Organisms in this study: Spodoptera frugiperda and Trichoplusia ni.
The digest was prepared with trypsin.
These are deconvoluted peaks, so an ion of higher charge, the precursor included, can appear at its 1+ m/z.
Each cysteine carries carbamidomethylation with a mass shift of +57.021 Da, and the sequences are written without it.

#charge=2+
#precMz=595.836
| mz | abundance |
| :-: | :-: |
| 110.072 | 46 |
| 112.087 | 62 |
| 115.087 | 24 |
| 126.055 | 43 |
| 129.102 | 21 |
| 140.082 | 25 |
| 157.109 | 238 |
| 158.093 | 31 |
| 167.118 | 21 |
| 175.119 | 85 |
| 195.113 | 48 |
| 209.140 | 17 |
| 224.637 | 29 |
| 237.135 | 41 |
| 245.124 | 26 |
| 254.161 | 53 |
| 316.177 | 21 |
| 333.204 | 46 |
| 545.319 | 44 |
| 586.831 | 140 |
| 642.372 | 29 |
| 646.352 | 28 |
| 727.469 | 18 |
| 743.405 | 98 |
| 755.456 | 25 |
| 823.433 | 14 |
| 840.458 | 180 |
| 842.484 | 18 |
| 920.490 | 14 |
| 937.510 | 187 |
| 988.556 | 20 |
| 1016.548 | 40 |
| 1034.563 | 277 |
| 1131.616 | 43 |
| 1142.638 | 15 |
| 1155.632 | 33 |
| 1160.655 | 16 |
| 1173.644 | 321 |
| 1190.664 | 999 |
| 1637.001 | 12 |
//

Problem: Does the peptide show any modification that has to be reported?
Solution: None.

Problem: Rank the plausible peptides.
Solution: RPPPPPISSSR (prob. 0.99)

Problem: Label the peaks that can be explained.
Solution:
mz,ion
175.12,y1
646.35,y6
743.41,y7
840.46,y8
937.51,y9
1034.56,y10
254.16,b2
545.32,b5
642.37,b6
755.46,b7
842.48,b8
1016.55,b10
157.11,y1-H2O
158.09,y1-NH3
245.12,y2-NH3
823.43,y8-NH3
920.49,y9-NH3
237.14,b2-NH3
333.20,b3-H2O
988.56,a10
586.83,precursor-H2O++
1190.66,precursor
112.09,imm. R-NH3

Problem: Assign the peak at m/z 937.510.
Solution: The annotation at m/z 937.510 is y9, which stands for the last 9 residues (PPPPISSSR), charge 1+.

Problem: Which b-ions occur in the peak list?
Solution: b2, b5, b6, b7, b8 and b10.

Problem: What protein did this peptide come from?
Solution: Scaffold attachment factor B1 isoform X1 (LOC118278276, A0A9R0DHD2, Spodoptera frugiperda), residues 575 to 585 (not unique: other genes encoding it, 1).